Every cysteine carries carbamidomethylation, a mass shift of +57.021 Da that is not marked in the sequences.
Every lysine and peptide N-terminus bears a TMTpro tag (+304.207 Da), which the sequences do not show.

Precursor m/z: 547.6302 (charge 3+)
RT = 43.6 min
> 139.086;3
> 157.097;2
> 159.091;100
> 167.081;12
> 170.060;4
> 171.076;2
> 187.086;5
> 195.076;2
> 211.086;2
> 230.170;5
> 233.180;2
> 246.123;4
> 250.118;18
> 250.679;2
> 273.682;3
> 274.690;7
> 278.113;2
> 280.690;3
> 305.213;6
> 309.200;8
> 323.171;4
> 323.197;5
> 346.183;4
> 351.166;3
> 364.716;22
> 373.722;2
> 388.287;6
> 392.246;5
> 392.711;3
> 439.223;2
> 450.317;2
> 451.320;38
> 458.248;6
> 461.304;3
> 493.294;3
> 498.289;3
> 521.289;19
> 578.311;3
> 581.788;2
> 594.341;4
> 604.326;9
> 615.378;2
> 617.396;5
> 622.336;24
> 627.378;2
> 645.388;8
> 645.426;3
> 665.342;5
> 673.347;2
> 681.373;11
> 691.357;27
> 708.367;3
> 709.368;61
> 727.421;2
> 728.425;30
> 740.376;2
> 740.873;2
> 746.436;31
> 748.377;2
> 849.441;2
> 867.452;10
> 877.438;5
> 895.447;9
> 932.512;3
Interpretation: SETSWES(-18.01)PK
Est. probability: 0.90
Mods: dehydration on S7
Elemental formula: C61[13C]14H115N13[15N]4O23
Mass error: -0.9 ppm
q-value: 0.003
From protein: Protein LYRIC (MTDH, Q86UE4)
Fragment annotation:
159.091	Imm-W
709.368	b4
451.320	y1
746.436	y4
728.425	y4-H2O
691.357	b4-H2O
622.336	b3
364.716	y4-H2O^2
521.289	b2
167.081	internal S(-18.01)P
681.373	a4
867.452	a5
895.447	b5
604.326	b3-H2O
309.200	y3^2
274.690	y2^2
305.213	intact tag
458.248	y5-NH3^2
392.246	b1
877.438	b5-H2O
617.396	y3
594.341	a3
493.294	a2
932.512	y5
139.086	internal S(-18.01)P-CO
373.722	y4^2

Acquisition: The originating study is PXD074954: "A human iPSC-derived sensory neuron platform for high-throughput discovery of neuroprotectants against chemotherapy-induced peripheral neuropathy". The biological source of the sample is Homo sapiens. Conditions of this sample: run type: fraction series; extract: Fe-NTA phosphopeptide enrichment; fraction: 14. The protein sample was treated with trypsin for digestion. Spectra were acquired by HCD fragmentation; the instrument was Orbitrap Ascend.